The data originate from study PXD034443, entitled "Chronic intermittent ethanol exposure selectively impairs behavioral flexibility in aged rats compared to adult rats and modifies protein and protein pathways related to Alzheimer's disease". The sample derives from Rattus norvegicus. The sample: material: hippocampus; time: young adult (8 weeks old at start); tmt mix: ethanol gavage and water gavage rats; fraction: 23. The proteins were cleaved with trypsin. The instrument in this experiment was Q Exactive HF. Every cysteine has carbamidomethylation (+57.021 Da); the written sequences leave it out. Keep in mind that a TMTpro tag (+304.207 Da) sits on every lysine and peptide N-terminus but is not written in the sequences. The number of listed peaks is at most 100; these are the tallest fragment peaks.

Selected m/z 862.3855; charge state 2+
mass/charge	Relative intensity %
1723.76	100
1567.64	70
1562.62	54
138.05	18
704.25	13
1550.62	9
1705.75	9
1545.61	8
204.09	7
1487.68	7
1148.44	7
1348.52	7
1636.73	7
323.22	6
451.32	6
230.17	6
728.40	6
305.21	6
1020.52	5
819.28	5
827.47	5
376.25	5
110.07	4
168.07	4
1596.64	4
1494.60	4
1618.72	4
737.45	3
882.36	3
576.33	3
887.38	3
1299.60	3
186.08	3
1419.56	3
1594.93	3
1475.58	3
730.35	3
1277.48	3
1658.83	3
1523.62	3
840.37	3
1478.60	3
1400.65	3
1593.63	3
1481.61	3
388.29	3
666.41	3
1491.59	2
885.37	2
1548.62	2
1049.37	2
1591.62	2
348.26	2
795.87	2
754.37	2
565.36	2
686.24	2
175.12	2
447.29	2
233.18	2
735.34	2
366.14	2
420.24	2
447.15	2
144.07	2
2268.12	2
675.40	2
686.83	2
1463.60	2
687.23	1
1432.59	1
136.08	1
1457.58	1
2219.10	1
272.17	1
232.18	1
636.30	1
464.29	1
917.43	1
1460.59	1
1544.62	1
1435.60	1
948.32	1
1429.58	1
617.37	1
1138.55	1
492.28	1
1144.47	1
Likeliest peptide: AAEVTEDQETSMS and a sodium ion in place of a proton (+21.982 Da), position not fixed by the fragments 0.90
From protein: Caytaxin (Atcay, Q1M168) | Location: 360-372 | Taxon: Rattus norvegicus
Assignments: 1723.76 p, 704.25 y6, 1487.68 b11, 1148.44 y10, 1348.52 y12, 305.21 intact tag, 1020.52 b7, 819.28 y7, 376.25 b1, 1618.72 b12, 576.33 b3, 1299.60 b9, 1277.48 y11, 1400.65 b10, 1049.37 y9, 348.26 a1, 686.24 y6-H2O, 447.29 b2, 675.40 b4, 687.23 y6-NH3, 948.32 y8